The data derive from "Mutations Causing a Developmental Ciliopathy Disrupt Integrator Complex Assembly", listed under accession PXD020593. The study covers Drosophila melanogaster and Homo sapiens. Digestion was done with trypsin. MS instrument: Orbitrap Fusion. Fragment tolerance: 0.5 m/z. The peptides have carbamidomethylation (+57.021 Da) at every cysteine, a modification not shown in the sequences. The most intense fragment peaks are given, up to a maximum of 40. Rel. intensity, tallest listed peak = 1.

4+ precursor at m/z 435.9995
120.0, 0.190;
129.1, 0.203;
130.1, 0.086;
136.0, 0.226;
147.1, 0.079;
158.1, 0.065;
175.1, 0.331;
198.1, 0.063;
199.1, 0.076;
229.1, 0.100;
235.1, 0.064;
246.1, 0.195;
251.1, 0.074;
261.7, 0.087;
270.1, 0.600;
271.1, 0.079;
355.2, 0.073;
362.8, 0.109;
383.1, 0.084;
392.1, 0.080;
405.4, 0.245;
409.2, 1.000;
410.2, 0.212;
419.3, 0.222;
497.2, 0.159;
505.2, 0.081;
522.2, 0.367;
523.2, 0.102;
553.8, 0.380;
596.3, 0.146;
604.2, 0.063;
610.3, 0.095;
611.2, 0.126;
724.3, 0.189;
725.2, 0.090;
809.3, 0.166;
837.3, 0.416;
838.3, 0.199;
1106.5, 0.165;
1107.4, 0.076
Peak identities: [(175.1, "y1 +R"), (246.1, "y2 +A"), (409.2, "y3 +Y"), (522.2, "y4 +I"), (261.7, "y4^2"), (611.2, "b5"), (724.3, "b6 +L"), (362.8, "b6^2"), (837.3, "b7 +I"), (419.3, "b7^2"), (1106.5, "b10 +PGD"), (553.8, "b10^2"), (610.3, "b11^2 +L"), (158.1, "y1-NH3"), (229.1, "y2-NH3"), (392.1, "y3-NH3"), (505.2, "y4-NH3"), (136.0, "imm. Y"), (410.2, "y3 M+1"), (523.2, "y4 M+1"), (725.2, "b6 M+1"), (838.3, "b7 M+1"), (1107.4, "b10 M+1")]
Best hit: KNRPDLIPGDLIYAR
Confidence: secure
Formula: C78H129N23O22; Monoisotopic mass: 1739.9683 Da; Explained intensity: 67%; Source protein: Exosome complex component RRP40 (Rrp40, Q8IPX7); Location: 107-121; Organism: Drosophila melanogaster; Measured neutral mass: 1739.969 Da; Residues the ladder does not order: K1-D5, P8-D10